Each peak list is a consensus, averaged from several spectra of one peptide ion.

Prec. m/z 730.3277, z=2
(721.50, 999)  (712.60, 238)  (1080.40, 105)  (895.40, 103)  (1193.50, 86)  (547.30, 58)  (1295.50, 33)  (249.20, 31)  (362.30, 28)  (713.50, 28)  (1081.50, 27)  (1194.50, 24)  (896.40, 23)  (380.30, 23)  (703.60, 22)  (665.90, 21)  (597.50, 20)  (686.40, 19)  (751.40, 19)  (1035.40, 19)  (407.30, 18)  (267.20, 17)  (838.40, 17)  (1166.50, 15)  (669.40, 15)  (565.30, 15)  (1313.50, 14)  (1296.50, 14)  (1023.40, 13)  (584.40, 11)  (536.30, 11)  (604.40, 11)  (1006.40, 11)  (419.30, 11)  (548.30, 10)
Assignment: EHLGQGSSQEMEK (confidence 99%)
Chemical formula: C58H94N18O24S | Theoretical neutral mass: 1458.6409 Da | Protein: Secretogranin-2 (Scg2, P10362) | Position in protein: 551-563
Peak assignments:
249.20	b2-H2O
267.20	b2
362.30	b3-H2O
380.30	b3
419.30	b4-H2O
536.30	y4
547.30	b5-H2O
565.30	b5
597.50	y11 2+
665.90	y12 2+
721.50	p-H2O 2+
895.40	y8
896.40	y8 isotope
1080.40	y10
1081.50	y10 isotope
1166.50	b11-H2O
1193.50	y11
1194.50	y11 isotope
1295.50	b12-H2O

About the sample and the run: The sample is from Rattus norvegicus. The technique used to fragment the peptides was CID. Fragment tolerance: 0.5 m/z.